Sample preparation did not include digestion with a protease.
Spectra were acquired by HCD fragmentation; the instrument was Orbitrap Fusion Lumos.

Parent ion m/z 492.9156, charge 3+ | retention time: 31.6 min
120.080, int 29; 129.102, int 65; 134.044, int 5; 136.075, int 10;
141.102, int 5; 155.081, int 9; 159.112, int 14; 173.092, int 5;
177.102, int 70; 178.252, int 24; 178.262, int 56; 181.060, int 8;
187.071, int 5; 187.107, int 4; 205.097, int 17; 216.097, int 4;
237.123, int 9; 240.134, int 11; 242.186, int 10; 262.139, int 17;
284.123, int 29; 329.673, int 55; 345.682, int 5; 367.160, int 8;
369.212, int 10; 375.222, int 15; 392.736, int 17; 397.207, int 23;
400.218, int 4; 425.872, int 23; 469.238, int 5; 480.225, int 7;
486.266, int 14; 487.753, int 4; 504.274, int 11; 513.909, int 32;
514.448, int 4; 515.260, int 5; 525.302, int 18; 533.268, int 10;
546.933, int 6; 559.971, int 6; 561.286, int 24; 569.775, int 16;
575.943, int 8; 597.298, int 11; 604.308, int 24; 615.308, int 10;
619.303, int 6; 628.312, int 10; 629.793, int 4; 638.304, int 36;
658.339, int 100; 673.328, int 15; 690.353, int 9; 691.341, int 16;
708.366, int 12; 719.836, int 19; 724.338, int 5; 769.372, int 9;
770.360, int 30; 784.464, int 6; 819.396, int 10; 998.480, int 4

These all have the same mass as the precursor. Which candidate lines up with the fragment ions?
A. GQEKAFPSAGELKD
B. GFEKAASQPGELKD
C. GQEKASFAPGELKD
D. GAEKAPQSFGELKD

B, peptide GFEKAASQPGELKD.

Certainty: 99%
Assignments: 658.339: y6, 177.102: a2, 329.673: y6^2, 120.080: imm F, 284.123: PGE internal, 604.308: b6, 561.286: y5, 397.207: PGEL internal, 525.302: PGELK internal, 205.097: b2, 262.139: y2, 691.341: b7, 375.222: y3, 673.328: b7-H2O, 628.312: y12-NH3^2, 533.268: b5, 819.396: b8, 242.186: LK internal, 769.372: y7-NH3, 155.081: PG internal, 515.260: b5-H2O, 187.071: GE internal, 134.044: y1, 400.218: EKAA internal, 216.097: SQ internal, 998.480: y10-NH3